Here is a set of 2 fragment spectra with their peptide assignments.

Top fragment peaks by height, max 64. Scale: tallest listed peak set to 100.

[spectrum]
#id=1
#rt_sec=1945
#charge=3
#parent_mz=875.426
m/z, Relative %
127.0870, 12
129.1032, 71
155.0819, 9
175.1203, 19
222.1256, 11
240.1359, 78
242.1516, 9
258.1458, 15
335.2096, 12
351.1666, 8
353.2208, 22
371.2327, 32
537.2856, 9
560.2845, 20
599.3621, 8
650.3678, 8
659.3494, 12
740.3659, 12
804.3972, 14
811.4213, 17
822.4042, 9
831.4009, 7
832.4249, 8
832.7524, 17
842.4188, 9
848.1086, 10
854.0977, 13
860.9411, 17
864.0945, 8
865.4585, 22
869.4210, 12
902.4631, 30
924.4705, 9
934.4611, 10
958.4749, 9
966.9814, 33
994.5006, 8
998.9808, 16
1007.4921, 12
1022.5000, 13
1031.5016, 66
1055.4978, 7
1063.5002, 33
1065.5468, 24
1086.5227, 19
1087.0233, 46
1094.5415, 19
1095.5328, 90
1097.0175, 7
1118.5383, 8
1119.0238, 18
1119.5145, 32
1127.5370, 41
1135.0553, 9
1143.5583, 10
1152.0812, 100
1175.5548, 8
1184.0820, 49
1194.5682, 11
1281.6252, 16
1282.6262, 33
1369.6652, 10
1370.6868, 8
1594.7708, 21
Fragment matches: 175.1203 (y1), 537.2856 (y4), 650.3678 (y5), 865.4585 (y7), 994.5006 (y8), 1065.5468 (y9), 1194.5682 (y10), 740.3659 (y12^2), 804.3972 (y13^2), 860.9411 (y14^2), 934.4611 (y15^2), 998.9808 (y16^2), 1063.5002 (y17^2), 1127.5370 (y18^2), 1184.0820 (y19^2), 258.1458 (b2), 371.2327 (b3), 902.4631 (y15-CH4SO^2), 966.9814 (y16-CH4SO^2), 1031.5016 (y17-CH4SO^2), 1095.5328 (y18-CH4SO^2), 1118.5383 (y18-H2O^2), 1119.0238 (y18-NH3^2), 1152.0812 (y19-CH4SO^2), 1175.5548 (y19-NH3^2), 240.1359 (b2-H2O), 353.2208 (b3-H2O), 854.0977 (parent-CH4SO^3), 869.4210 (parent-H2O^3)
Peptide: EKLQEEM[Oxidation]LQREEAENTLQSFR (99%)
Modifications: oxidation on M7; Monoisotopic mass: 2623.2548 Da

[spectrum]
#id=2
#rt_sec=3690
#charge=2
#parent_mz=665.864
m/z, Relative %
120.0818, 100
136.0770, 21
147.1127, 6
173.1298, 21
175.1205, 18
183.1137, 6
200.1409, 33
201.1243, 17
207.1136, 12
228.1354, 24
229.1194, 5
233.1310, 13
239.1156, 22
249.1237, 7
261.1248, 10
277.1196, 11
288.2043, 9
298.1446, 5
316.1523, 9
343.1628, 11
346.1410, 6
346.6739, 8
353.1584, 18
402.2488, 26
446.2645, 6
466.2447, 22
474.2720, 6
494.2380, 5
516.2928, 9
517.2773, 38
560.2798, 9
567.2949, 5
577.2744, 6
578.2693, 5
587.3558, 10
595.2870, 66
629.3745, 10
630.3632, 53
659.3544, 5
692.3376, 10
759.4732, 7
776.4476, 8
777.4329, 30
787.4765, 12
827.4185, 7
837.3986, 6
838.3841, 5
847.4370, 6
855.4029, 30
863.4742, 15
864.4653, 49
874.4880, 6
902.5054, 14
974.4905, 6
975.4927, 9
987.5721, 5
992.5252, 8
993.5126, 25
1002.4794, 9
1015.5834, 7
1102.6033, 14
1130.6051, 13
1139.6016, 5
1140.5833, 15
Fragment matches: 175.1205 (y1), 474.2720 (y4), 587.3558 (y5), 787.4765 (y7), 902.5054 (y8), 1015.5834 (y9), 1130.6051 (y10), 201.1243 (b2), 316.1523 (b3), 183.1137 (b2-H2O), 298.1446 (b3-H2O), 173.1298 (a2)
Peptide: SLDLDSIIAEVR (90%)
Modifications: none; Monoisotopic mass: 1329.7140 Da

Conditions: For digestion, trypsin was used. Fragmentation by HCD; spectra measured on Orbitrap Fusion Lumos.